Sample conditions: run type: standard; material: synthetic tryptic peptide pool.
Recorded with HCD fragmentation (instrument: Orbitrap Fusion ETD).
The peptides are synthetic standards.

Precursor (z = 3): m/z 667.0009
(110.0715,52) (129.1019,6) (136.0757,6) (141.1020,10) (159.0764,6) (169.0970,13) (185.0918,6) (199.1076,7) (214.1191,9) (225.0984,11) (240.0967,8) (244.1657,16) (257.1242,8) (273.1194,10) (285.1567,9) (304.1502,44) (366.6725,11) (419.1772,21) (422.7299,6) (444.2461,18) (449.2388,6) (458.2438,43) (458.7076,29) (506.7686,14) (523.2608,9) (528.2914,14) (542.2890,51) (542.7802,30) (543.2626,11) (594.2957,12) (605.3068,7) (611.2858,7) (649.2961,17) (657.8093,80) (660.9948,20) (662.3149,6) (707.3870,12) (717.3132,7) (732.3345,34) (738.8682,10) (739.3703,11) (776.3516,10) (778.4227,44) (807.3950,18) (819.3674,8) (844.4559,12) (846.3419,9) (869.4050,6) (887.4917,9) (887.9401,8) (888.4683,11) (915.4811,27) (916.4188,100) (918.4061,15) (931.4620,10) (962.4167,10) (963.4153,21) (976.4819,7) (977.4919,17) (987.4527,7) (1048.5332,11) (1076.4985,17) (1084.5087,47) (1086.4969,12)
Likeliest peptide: ASNLHALAHPAPSPGSC[Carbamidomethyl]SPK (confidence 99%)
PTMs: carbamidomethylation on C17; Molecular formula: C85H135N27O27S; Theoretical neutral mass: 1997.9741 Da; Mass error: +3.4 ppm; Intensity explained: 57%; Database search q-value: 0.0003
Assignments: y9 916.4188 | H immonium 110.0715 | b11(2+) 542.2890 | y11 1084.5087 | b8 778.4227 | b9(2+) 458.2438 | y7 732.3345 | y9(2+) 458.7076 | b9 915.4811 | parent-H2O(3+) 660.9948 | y16(2+) 807.3950 | y2 244.1657 | b10(2+) 506.7686 | internal-PA 169.0970 | b7 707.3870 | b6 594.2957 | y15(2+)+i 739.3703 | y7(2+) 366.6725 | y15(2+) 738.8682 | b3 273.1194 | internal-PA-CO 141.1020 | a9 887.4917 | b5 523.2608 | y8 819.3674 | y10 987.4527 | y12(2+) 611.2858 | y1-H2O 129.1019 | b18-H2O(2+) 869.4050 | internal-PS 185.0918 | b9-H2O(2+) 449.2388 | b2 159.0764